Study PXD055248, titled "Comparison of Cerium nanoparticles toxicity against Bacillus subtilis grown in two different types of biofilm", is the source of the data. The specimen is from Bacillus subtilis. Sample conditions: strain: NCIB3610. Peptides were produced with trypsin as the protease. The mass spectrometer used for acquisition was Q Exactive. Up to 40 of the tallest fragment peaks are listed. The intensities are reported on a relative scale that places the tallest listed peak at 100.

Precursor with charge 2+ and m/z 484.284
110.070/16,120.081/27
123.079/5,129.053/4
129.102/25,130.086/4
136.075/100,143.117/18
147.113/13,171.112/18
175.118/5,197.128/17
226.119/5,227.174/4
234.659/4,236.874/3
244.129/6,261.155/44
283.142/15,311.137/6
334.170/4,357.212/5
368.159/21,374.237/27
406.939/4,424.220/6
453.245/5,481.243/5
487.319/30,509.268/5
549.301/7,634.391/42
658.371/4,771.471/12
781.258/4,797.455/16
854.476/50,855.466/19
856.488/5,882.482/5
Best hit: LGYFLLNK, very high
Modifications: none; Elemental formula: C48H74N10O11; Monoisotopic mass: 966.5539 Da; Explained intensity: 79%; Backbone bonds with an ion: 7 of 7; Neutral mass: 966.553 Da; Order taken from the database: none
Assigned peaks:
m/z 136.08: immonium Y
m/z 854.48: y7
m/z 261.16: y2
m/z 634.39: y5
m/z 487.32: y4
m/z 120.08: immonium F
m/z 374.24: y3
m/z 129.10: y1-H2O
m/z 368.16: int GYF
m/z 143.12: a2
m/z 171.11: b2
m/z 797.46: y6
m/z 283.14: int YF-CO
m/z 147.11: y1
m/z 244.13: y2-NH3
m/z 311.14: int YF
m/z 424.22: int YFL
m/z 453.25: a4
m/z 481.24: b4
m/z 357.21: y3-NH3
m/z 227.17: int LL
m/z 130.09: y1-NH3